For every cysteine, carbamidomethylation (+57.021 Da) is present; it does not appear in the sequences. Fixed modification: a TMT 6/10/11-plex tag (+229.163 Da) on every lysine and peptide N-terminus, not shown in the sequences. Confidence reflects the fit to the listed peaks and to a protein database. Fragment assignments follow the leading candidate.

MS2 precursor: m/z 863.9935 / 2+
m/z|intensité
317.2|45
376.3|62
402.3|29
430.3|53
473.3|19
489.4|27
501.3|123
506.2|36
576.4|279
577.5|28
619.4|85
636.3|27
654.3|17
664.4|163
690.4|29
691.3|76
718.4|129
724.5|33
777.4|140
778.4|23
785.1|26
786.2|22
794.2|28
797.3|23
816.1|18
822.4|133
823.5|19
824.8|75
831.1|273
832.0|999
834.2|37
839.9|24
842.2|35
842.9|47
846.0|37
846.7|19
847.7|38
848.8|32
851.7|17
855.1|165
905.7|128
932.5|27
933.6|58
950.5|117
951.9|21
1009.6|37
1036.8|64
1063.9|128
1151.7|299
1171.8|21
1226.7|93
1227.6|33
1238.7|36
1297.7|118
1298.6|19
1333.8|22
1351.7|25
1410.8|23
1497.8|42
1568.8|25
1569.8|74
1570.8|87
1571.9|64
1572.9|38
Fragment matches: 1151.7 b8; 576.4 y3; 855.1 precursor-H2O²⁺; 664.4 b4; 777.4 b5; 822.4 y5; 905.7 b6; 501.3 b3; 1297.7 y9; 950.5 y6; 1226.7 y8; 691.3 y4; 376.3 y1; 430.3 b2; 317.2 b1; 1238.7 b9; 1227.6 y8 iso1; 402.3 a2; 577.5 y3 iso1; 932.5 y6-H2O; 636.3 a4; 489.4 y2; 1351.7 b10; 1410.8 y10; 778.4 b5 iso1; 1333.8 b10-H2O; 473.3 a3; 823.5 y5 iso1; 1298.6 y9 iso1
ID: SIAYLQMN[+0.9840]SLK
Assignment confidence: firm, 99%
Modifications: deamidation on N8; Chemical formula: C72[13C]8H133N15[15N]2O22S; Calculated mass: 1725.9741 Da; Explained intensity: 46%; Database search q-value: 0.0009; Protein: Immunoglobulin heavy variable 3-49 (IGHV3-49, A0A0A0MS15); Location: 98-108; Residues whose order the peaks leave open: none

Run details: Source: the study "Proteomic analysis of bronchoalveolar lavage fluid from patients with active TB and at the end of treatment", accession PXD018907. The material is from Homo sapiens. Sample details: material: bronchoalveolar lavage fluid supernatant; mixed groups: active TB pretreatment and end of treatment in one TMT set; extract: albumin and IgG depleted, C18 StageTip fractionated peptides; fraction: fraction 8. Cleaved with trypsin. The instrument was Orbitrap Fusion Lumos, and the fragmentation method was CID. Fragment m/z values are accurate only to about 0.5.